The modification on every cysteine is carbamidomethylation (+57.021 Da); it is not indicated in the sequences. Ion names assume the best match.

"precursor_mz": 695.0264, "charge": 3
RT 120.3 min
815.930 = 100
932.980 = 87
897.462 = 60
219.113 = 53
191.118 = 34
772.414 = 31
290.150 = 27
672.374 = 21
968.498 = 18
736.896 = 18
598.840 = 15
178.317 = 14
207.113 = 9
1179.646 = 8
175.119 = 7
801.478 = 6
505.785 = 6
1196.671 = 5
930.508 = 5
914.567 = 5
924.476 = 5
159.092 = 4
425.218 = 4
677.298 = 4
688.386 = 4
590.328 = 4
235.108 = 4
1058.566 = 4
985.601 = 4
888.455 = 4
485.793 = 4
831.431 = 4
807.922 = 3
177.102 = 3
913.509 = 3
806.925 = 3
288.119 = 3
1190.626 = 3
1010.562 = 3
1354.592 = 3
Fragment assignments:
175.119	y1
485.793	y8 2+
1196.671	y10
598.840	y10 2+
672.374	y11 2+
736.896	y12 2+
772.414	y13 2+
815.930	y14 2+
897.462	y15 2+
932.980	y16 2+
968.498	y17 2+
219.113	b2
290.150	b3
1179.646	y10-NH3
590.328	y10-NH3 2+
806.925	y14-H2O 2+
888.455	y15-H2O 2+
191.118	a2
207.113	internal AY-CO
235.108	internal AY
288.119	internal SAE
Leading candidate: FAAYSAEFPELANELVRR [99%]
Modifications: none | Molecular formula: C95H143N25O28 | Monoisotopic mass: 2082.0534 Da | Mass error: +1.9 ppm | Matched intensity: 86% | Bond coverage: 10 of 17 | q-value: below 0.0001

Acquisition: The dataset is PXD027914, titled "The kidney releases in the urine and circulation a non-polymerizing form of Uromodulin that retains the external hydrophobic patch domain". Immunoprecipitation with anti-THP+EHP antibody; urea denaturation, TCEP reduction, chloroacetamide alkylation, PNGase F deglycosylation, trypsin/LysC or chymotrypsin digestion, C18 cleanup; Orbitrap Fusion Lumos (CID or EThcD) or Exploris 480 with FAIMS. Recorded for this sample: organism: Homo sapiens; method: Orbitrap Fusion Lumos, trypsin digest, EThcD. The enzyme used for digestion was trypsin. How were the ions fragmented? By HCD.